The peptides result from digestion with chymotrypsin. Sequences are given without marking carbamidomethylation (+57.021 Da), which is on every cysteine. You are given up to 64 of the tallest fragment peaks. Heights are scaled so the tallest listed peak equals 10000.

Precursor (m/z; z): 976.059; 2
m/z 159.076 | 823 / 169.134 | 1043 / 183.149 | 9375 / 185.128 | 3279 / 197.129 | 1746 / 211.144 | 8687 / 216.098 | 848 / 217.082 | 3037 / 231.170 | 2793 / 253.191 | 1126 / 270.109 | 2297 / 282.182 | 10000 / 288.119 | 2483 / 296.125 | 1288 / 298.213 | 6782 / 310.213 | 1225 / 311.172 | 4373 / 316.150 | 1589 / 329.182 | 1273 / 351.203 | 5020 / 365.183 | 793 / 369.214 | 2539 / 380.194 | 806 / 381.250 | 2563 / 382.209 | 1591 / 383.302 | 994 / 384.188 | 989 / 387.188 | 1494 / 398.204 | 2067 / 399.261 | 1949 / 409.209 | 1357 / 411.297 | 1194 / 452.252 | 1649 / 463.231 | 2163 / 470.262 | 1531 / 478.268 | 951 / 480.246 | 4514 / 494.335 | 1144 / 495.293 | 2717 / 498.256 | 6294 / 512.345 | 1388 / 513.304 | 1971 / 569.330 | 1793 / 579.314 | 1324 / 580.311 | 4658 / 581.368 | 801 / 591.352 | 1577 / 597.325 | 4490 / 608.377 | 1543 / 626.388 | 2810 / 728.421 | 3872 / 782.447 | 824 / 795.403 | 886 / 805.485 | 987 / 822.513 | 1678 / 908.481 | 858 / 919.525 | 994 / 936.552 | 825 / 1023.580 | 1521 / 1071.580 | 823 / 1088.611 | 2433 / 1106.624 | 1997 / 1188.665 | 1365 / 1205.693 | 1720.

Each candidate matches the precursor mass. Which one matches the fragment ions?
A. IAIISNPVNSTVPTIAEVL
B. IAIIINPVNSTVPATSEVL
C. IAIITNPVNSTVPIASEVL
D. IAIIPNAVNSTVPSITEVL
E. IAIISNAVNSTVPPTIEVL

C - IAIITNPVNSTVPIASEVL.

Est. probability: 99%
Peak assignments:
mz,ion
185.128,b2
231.170,y2
270.109,internal-ASE-H2O
282.182,internal-PIA
288.119,internal-ASE
298.213,b3
310.213,internal-VPI
311.172,internal-NPV
316.150,internal-SEV
329.182,internal-ITN
369.214,internal-PIAS
381.250,internal-VPIA
383.302,a4
387.188,internal-ASEV
398.204,internal-PVNS
399.261,internal-AIIT
411.297,b4
494.335,b5-H2O
498.256,internal-PIASE
512.345,b5
597.325,internal-PIASEV
608.377,b6-H2O
626.388,b6
728.421,y7
805.485,b8-NH3
822.513,b8
919.525,b9-NH3
936.552,b9
1023.580,b10
1106.624,b11-H2O
1205.693,b12-H2O